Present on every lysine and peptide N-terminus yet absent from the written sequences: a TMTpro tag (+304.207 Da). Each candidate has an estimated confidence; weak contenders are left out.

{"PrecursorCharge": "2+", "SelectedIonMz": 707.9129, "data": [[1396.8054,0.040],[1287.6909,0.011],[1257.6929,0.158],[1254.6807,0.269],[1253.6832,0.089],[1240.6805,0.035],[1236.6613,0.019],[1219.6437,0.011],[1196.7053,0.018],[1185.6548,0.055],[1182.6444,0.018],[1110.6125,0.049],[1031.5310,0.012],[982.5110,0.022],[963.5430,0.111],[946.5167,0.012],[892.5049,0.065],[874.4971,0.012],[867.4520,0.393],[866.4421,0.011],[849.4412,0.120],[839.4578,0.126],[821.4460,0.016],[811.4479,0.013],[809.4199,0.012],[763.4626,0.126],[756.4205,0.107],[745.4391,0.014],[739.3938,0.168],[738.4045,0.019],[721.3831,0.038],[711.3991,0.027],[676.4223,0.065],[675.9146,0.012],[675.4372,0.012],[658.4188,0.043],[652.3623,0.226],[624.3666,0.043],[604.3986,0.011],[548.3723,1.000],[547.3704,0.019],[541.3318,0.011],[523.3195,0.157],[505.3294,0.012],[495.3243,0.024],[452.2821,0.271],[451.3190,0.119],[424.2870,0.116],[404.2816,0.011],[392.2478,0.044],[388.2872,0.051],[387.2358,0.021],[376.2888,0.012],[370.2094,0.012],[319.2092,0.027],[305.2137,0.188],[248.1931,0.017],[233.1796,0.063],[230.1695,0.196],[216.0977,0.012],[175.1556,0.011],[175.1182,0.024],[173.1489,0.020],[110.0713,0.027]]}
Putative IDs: {"FAESQPK": "confident"}
Mods: only the fixed ones
Monoisotopic mass: 1413.8113 Da
Precursor error: -0.0 ppm
Explained intensity: 67%
Cleavages seen: 6 of 6
Source protein: Elongation factor 1-gamma (Eef1g, Q9D8N0)
Residues: 221-227
Organism: Mus musculus
Observed mass: 1413.811 Da
Annotated peaks: 451.3190: y1, 548.3723: y2, 763.4626: y4, 892.5049: y5, 963.5430: y6, 452.2821: b1, 523.3195: b2, 652.3623: b3, 739.3938: b4, 867.4520: b5, 658.4188: y3-H2O, 874.4971: y5-H2O, 946.5167: y6-NH3, 721.3831: b4-H2O, 849.4412: b5-H2O, 424.2870: a1, 495.3243: a2, 624.3666: a3, 711.3991: a4, 839.4578: a5, 216.0977: int. SQ, 305.2137: tag ion

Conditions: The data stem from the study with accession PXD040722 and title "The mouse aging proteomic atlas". Derived from Mus musculus. The sample: strain: C57BL/6J; genotype: wild type; mixed in run: ages 6, 15, 24 and 30 months. Proteins were digested with trypsin. MS/MS acquired on Orbitrap Fusion Lumos.